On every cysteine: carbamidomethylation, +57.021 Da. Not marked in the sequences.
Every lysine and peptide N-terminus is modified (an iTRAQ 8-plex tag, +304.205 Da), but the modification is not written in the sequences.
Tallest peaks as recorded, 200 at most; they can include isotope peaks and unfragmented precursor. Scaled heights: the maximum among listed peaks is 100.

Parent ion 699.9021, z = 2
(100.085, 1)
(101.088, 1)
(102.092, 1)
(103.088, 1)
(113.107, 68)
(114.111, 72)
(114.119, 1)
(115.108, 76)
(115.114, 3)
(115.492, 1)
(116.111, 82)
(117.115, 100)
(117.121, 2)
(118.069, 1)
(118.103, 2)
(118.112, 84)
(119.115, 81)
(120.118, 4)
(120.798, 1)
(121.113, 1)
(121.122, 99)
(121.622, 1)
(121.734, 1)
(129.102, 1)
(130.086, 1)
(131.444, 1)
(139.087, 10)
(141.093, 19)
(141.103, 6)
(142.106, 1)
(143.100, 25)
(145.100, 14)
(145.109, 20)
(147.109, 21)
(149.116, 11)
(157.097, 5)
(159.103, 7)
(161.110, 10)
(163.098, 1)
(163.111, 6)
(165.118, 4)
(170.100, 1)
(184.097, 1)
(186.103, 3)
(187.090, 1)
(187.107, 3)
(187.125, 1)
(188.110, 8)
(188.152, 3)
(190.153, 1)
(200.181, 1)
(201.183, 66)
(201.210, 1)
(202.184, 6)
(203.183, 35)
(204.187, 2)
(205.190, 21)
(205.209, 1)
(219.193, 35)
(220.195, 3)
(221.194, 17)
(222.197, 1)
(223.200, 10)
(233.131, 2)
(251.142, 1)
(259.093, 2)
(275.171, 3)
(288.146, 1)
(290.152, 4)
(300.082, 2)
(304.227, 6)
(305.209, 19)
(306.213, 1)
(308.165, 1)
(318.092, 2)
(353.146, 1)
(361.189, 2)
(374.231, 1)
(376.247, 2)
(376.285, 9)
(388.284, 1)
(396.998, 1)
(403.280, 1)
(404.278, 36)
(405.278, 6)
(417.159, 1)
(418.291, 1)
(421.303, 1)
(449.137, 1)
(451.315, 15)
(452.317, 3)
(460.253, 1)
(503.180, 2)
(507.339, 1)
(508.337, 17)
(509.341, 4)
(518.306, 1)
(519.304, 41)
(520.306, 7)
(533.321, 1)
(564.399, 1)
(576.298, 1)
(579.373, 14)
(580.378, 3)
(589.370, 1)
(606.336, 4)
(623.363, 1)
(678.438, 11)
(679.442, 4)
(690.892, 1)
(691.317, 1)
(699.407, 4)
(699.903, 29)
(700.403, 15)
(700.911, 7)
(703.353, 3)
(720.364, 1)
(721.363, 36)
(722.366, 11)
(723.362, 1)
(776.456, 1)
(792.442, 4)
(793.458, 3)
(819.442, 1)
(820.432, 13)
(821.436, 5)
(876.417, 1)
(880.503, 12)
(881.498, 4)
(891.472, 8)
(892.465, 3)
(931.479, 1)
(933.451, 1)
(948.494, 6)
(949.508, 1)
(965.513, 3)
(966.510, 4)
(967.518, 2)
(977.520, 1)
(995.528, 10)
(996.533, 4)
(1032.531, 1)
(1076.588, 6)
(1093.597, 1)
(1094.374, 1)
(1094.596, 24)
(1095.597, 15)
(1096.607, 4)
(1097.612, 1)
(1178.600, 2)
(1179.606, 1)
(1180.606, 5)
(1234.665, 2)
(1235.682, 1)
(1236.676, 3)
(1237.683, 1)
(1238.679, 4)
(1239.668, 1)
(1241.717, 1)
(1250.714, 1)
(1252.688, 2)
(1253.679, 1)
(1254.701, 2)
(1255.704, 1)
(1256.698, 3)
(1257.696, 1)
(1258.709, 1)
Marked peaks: 451.315 [y1], 508.337 [y2], 579.373 [y3], 678.438 [y4], 793.458 [y5], 880.503 [y6], 995.528 [y7], 404.278 [b1], 519.304 [b2], 606.336 [b3], 721.363 [b4], 820.432 [b5], 891.472 [b6], 948.494 [b7], 977.520 [y7-H2O], 703.353 [b4-H2O], 376.285 [a1], 690.892 [precursor-H2O++], 699.903 [precursor++], 300.082 [internal-N(deam)SD-H2O], 318.092 [internal-N(deam)SD], 417.159 [internal-N(deam)SDV], 305.209 [tag ion], 113.107 [tag reporter], 114.111 [tag reporter], 114.119 [tag reporter], 115.108 [tag reporter], 115.114 [tag reporter], 116.111 [tag reporter], 117.115 [tag reporter], 117.121 [tag reporter], 118.103 [tag reporter], 118.112 [tag reporter], 119.115 [tag reporter], 120.118 [tag reporter], 121.113 [tag reporter], 121.122 [tag reporter], 306.213 [tag ion isotope], 405.278 [b1 isotope], 452.317 [y1 isotope], 509.341 [y2 isotope], 520.306 [b2 isotope], 580.378 [y3 isotope], 679.442 [y4 isotope], 700.403 [precursor++ isotope], 722.366 [b4 isotope], 723.362 [b4 2nd isotope], 821.436 [b5 isotope], 996.533 [y7 isotope]
Leading candidate: VN(deam)SDVAGK
Reliability: very high, 99%
PTMs: deamidation on N2; Formula: C46[13C]14H103N15[15N]2O20; Precursor mass error: -5.7 ppm; Intensity explained: 65%; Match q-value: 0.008; Protein's organism: Microcystis aeruginosa; Precursor neutral mass: 1397.790 Da

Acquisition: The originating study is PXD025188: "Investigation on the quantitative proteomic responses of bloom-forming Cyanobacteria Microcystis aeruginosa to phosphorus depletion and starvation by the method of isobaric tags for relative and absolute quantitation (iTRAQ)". Organism(s): Microcystis aeruginosa. The study asks how phosphorus limitation changes the proteome of the bloom-forming cyanobacterium Microcystis aeruginosa FACHB-905 and its microcystin production. Cultures were grown for 7 days at 5.4, 0.054 or 0 mg/L phosphorus, and biological replicates were combined in one 8-plex iTRAQ experiment. The runs are the 15 SCX fractions of that single labelled mixture. Cells ground in liquid nitrogen, TCA/acetone precipitation, SDT lysis, FASP trypsin digestion, 8-plex iTRAQ labelling, pooled, SCX fractionation into 15 fractions, C18 nanoLC-MS/MS (60 min) on Q Exactive, positive mode, top-10 HCD. Experimental condition: strain: FACHB-905; material: cells; medium: BG-11 with varied phosphorus; time: 7 days; mixed conditions: phosphorus 5.4 mg/L (2 replicates), 0.054 mg/L (3 replicates), 0 mg/L (3 replicates); fraction: SCX fraction 8. Peptides were generated by digestion with trypsin. Measured on Q Exactive HF (HCD).